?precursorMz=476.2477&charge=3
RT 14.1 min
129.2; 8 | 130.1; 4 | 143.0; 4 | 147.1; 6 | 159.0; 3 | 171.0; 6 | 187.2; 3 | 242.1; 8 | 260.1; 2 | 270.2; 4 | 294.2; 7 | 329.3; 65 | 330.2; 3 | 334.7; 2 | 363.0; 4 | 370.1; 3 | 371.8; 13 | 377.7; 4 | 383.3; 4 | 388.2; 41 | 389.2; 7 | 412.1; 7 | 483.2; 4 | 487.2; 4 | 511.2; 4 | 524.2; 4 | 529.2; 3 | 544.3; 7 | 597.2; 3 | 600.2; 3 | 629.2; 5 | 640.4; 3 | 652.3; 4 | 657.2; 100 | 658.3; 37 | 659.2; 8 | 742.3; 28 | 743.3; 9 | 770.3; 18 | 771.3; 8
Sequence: ELEERIMELHK
Match confidence: 0.55
Competing matches: nothing close
Peak assignments: 147.1: y1, 129.2: y1-H2O, 329.3: y5++ or b5++, 657.2: y5 or b5, 770.3: y6 or b6

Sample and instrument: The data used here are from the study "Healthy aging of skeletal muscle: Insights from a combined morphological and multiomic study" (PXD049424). Taxonomy: Homo sapiens. Sample details: material: skeletal muscle biopsy; clinical group: healthy (no neuromuscular disorder); extract: whole tissue protein lysate, tryptic digest. Cleavage enzyme: trypsin. Mass spectrometer Orbitrap Fusion Lumos, fragmentation HCD. Fragment tolerance: 0.5 m/z.